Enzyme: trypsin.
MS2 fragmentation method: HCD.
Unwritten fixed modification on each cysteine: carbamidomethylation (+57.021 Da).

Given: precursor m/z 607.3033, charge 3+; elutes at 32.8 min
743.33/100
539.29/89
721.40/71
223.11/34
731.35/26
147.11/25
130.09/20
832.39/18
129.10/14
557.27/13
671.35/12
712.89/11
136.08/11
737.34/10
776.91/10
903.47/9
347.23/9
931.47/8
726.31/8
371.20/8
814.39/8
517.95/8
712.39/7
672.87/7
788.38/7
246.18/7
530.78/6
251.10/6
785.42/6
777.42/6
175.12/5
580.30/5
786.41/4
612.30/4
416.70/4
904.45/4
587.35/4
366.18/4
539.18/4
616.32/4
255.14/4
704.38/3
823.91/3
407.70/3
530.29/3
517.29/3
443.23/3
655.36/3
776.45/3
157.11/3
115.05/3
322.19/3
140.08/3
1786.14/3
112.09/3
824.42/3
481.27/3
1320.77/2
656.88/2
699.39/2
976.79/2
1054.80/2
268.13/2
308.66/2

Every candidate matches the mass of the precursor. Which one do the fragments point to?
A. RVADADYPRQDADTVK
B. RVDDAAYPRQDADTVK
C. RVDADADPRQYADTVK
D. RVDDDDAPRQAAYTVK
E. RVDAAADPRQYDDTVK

Best fit: C

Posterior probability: 0.99
Annotated peaks:
m/z 112.09: Imm-R-NH3
m/z 129.10: y1-H2O+
m/z 130.09: y1-NH3+
m/z 136.08: Imm-Y
m/z 147.11: y1+
m/z 246.18: y2+
m/z 347.23: y3+
m/z 371.20: b3+
m/z 530.29: y9-H2O++
m/z 530.78: y9-NH3++
m/z 539.29: y9++
m/z 557.27: b5+
m/z 616.32: internal PRQYA
m/z 726.31: b7-NH3+
m/z 731.35: internal PRQYAD
m/z 737.34: b13++
m/z 743.33: b7+
m/z 824.42: y7+
m/z 832.39: y15++